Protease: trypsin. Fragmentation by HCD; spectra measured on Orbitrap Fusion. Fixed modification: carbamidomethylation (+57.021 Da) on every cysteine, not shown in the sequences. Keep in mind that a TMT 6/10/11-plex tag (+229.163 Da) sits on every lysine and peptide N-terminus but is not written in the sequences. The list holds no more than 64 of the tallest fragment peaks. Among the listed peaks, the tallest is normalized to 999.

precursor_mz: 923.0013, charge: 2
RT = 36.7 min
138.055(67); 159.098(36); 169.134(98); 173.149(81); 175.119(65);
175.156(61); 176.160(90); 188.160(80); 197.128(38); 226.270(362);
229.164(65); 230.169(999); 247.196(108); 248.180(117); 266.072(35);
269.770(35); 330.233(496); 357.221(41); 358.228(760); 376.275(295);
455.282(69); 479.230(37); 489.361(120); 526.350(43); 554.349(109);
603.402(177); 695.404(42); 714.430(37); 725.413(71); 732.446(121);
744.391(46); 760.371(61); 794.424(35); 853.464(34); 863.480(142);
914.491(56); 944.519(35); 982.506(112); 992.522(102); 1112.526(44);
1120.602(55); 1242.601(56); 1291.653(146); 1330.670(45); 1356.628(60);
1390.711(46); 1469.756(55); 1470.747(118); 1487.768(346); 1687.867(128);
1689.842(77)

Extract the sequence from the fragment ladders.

The precursor ion (m/z 923.0013, charge 2+) has a neutral mass of 1843.988 Da.

y ladder (C-terminus first), start = water + proton (19.018):
y1 376.275: +357.257 = K(+229.16)
y2 489.361: +113.086 = L/I
y3 603.402: +114.041 = N
y4 732.446: +129.044 = E
y5 863.480: +131.034 = M
y6 992.522: +129.042 = E
y? 1291.653: +299.131 = a gap, left open
y? 1390.711: +99.058 = V
y? 1487.768: +97.057 = P
From the final y ion to the full peptide (MH+): 357.23 = Q with the terminal +229.16

b series, N-terminal end first, starting from the mass of a proton (1.007):
b1 358.228: +357.221 = Q with the terminal +229.16
b2 455.282: +97.054 = P
b3 554.349: +99.067 = V
b5 725.413: +171.064 = a gap (could be G + N, in either order)
b6 853.464: +128.051 = Q
b7 982.506: +129.042 = E
b9 1242.601: +260.095 = a gap (could be E + M, in either order)
b10 1356.628: +114.027 = N
Subtract the last b ion from the whole peptide (MH+, less water): 470.36 = a gap (could be K(+229.16) + L/I, in either order)

Partial sequence: QPV<171.064>QEMENLK. Any L could be I.

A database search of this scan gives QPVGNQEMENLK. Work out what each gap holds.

GN accounts for the 171.064 gap (calc. 171.064).
The whole peptide comes to 1843.987 Da, against 1843.988 measured.

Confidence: high, 99%
Matched peaks:
y1 376.275
y2 489.361
y3 603.402
y4 732.446
y5 863.480
y6 992.522
y7 1120.602
y9 1291.653
y10 1390.711
y11 1487.768
y11^2 744.391
b1 358.228
b2 455.282
b3 554.349
b5 725.413
b6 853.464
b7 982.506
b9 1242.601
b10 1356.628
y4-H2O 714.430
y11-H2O 1469.756
y11-NH3 1470.747
a1 330.233
a3 526.350
precursor-NH3^2 914.491
internal PV-CO 169.134
internal PV 197.128
tag ion 230.169